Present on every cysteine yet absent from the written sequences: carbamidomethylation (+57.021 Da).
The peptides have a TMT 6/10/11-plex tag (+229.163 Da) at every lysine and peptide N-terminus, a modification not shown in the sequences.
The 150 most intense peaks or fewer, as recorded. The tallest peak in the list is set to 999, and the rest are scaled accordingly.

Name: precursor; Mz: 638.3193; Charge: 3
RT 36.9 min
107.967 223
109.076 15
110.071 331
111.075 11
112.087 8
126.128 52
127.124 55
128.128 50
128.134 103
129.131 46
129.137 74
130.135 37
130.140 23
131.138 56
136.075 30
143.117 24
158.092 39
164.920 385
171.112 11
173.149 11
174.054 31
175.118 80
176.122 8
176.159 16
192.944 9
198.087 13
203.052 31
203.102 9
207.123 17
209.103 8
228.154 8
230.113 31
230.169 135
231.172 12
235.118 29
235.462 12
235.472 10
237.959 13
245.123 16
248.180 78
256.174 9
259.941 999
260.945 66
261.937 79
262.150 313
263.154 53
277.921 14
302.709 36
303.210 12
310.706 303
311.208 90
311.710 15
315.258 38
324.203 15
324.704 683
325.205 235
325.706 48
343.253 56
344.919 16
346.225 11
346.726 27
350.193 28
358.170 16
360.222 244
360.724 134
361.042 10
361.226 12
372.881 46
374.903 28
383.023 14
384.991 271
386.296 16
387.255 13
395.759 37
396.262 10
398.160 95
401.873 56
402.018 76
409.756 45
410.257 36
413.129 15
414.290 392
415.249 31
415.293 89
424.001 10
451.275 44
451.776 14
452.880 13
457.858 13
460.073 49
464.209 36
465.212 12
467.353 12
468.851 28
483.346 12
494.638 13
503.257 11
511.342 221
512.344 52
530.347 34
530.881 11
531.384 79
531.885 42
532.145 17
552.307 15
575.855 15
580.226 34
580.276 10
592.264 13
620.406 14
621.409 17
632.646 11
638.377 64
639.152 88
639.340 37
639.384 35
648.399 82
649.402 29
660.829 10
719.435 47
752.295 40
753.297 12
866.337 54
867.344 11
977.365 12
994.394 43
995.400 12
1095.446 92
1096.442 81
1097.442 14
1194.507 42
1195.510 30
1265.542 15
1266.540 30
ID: IAPHAVTQNCQSDSR 0.99
PTMs: only the fixed ones; Calculated mass: 1911.9424 Da; Bonds covered: 13 of 14; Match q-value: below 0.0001
Identified fragments:
110.071	immonium H
111.075	immonium H 13C
112.087	immonium R-NH3
126.128	tag reporter
127.124	tag reporter
128.128	tag reporter
128.134	tag reporter
129.131	tag reporter
129.137	tag reporter
130.135	tag reporter
130.140	tag reporter
131.138	tag reporter
143.117	int AV-CO
158.092	y1-NH3+
171.112	int AV
175.118	y1+
176.122	y1+ 13C
207.123	int PH-CO
209.103	int HA
230.113	int TQ
230.169	tag ion
231.172	tag ion 13C
235.118	int PH
245.123	y2-NH3+
262.150	y2+
263.154	y2+ 13C
315.258	a1+
324.704	b4++
325.205	b4++ 13C
325.706	b4++ 13C2
343.253	b1+
360.222	b5++
360.724	b5++ 13C
361.226	b5++ 13C2
386.296	a2+
409.756	b6++
410.257	b6++ 13C
414.290	b2+
415.293	b2+ 13C
451.275	b7-H2O++
451.776	b7-H2O++ 13C
464.209	y4+
465.212	y4+ 13C
483.346	a3+
511.342	b3+
512.344	b3+ 13C
592.264	y5+
620.406	a4+
632.646	precursor-NH3+++
648.399	b4+
649.402	b4+ 13C
719.435	b5+
752.295	y6+
753.297	y6+ 13C
866.337	y7+
867.344	y7+ 13C
977.365	y8-NH3+
994.394	y8+
995.400	y8+ 13C
1095.446	y9+
1096.442	y9+ 13C
1097.442	y9+ 13C2
1194.507	y10+
1195.510	y10+ 13C
1265.542	y11+

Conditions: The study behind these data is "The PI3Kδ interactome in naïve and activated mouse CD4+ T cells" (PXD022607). Species: Mus musculus. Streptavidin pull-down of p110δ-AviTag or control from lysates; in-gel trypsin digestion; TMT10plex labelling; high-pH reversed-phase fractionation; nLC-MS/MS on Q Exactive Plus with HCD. Sample details: material: CD4+ T cell blasts; extract: streptavidin affinity purification; mixed: p110δ-AviTag vs control pull-down, unstimulated vs TCR-stimulated. The proteins were cleaved with trypsin. Instrument: Q Exactive Plus, HCD.